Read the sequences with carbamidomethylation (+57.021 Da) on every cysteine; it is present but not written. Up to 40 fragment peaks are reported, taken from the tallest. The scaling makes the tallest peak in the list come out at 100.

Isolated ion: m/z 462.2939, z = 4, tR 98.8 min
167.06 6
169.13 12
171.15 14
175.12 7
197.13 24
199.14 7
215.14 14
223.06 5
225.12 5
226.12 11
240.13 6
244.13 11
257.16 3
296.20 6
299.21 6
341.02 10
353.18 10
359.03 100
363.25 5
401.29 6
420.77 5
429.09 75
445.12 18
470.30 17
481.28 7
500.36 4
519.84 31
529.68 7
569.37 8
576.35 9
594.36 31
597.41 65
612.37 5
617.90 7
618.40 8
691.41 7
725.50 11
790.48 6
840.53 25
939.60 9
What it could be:
1. EIQKLPVVVDKPVLIR: firm
Modified residues: none
Theoretical neutral mass: 1845.1452 Da
Precursor error: +0.7 ppm
Backbone bonds with an ion: 10 of 15
What each peak is:
169.13 int(PV-28)
171.15 int(VV-28)
175.12 y1
197.13 int(PV)
199.14 int(VV)
215.14 a2
225.12 b2-18
244.13 int(DK)
257.16 int(QK)
296.20 int(PVV)
299.21 y5(2+)
353.18 b3-18
363.25 y6(2+)
401.29 y3
420.77 y7(2+)
470.30 y8(2+)
481.28 b4-18
500.36 y4
519.84 y9(2+)
569.37 y10(2+)
594.36 b5-18
597.41 y5
612.37 b5
617.90 y11(2+)
618.40 y11(2+) isotope
691.41 b6-18
725.50 y6
790.48 b7-18
840.53 y7
939.60 y8

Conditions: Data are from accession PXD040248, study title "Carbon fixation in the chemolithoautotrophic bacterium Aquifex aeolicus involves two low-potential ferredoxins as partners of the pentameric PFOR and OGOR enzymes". The sample is from Aquifex aeolicus. Sample conditions: strain: VF5; material: cells; medium: SME mineral medium with H2/CO2 and thiosulfate; time: late exponential phase; extract: soluble fraction. Cleavage enzyme: trypsin. The fragmentation method was HCD, and the measurements were made on Q Exactive.